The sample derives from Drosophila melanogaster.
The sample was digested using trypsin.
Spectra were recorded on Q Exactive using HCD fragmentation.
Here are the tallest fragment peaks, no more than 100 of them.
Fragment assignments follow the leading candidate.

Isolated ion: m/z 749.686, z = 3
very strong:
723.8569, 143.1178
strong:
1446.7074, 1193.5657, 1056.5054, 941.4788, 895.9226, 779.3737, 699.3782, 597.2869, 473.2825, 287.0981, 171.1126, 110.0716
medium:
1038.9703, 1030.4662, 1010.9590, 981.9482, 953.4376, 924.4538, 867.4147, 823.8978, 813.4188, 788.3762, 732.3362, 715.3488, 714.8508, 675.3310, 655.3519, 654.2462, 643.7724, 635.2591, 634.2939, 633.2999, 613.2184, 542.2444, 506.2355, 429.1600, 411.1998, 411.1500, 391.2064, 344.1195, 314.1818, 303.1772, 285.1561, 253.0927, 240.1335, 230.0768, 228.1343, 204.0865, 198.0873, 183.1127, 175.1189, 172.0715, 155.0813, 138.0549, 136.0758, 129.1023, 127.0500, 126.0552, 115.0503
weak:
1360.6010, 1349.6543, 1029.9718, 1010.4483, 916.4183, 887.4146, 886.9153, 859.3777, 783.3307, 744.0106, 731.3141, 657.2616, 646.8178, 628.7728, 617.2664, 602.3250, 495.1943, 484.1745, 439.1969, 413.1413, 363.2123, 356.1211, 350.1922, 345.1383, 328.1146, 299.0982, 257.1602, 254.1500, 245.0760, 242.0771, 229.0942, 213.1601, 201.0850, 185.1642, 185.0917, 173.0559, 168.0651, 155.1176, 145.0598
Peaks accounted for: 175.12 y1 +R, 303.18 y2 +Q, 473.28 y4 +GL, 602.33 y5 +E, 699.38 y6 +P, 350.19 y6²⁺, 813.42 y7 +N, 941.48 y8 +Q, 1056.51 y9 +D, 1193.57 y10 +H, 597.29 y10²⁺, 646.82 y11²⁺ +V, 1349.65 y12 +G, 675.33 y12²⁺, 1446.71 y13 +P, 723.86 y13²⁺, 788.38 y14²⁺ +E, 823.90 y15²⁺ +A, 867.41 y16²⁺ +S, 895.92 y17²⁺ +G, 953.44 y18²⁺ +D, 981.95 y19²⁺ +G, 1038.97 y21²⁺ +GG, 171.11 b2 +GL, 228.13 b3 +G, 285.16 b4 +G, 924.45 y8-NH3, 714.85 y13-H2O²⁺, 715.35 y13-NH3²⁺, 779.37 y14-H2O²⁺, 886.92 y17-H2O²⁺, 887.41 y17-NH3²⁺, 1029.97 y21-H2O²⁺, 439.20 b6-H2O, 783.33 b10-H2O, 143.12 a2, 257.16 a4, 744.01 prec-NH3³⁺, 115.05 internal-GG, 127.05 internal-GS-H2O, 145.06 internal-GS, 155.08 internal-PG, 172.07 internal-GGG, 173.06 internal-GD, 201.09 internal-AE, 230.08 internal-GGD, 253.09 internal-HD, 254.15 internal-PGV, 287.10 internal-GGGD, 345.14 internal-GSAE, 391.21 internal-PGVH, 495.19 internal-HDQN, 506.24 internal-PGVHD, 634.29 internal-PGVHDQ, 110.07 imm. H, 1030.47 y21-H2O²⁺ M+1
Suggested sequence: GLGGGDGSAEPGVHDQNPEGLQR
Estimated confidence: secure
Alternatives: none
Modified residues: none | Explained intensity: 76% | Bonds covered: 20 of 22 | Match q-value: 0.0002 | Protein's organism: Drosophila melanogaster | Order not shown by the fragments: G1-L2, G20-L21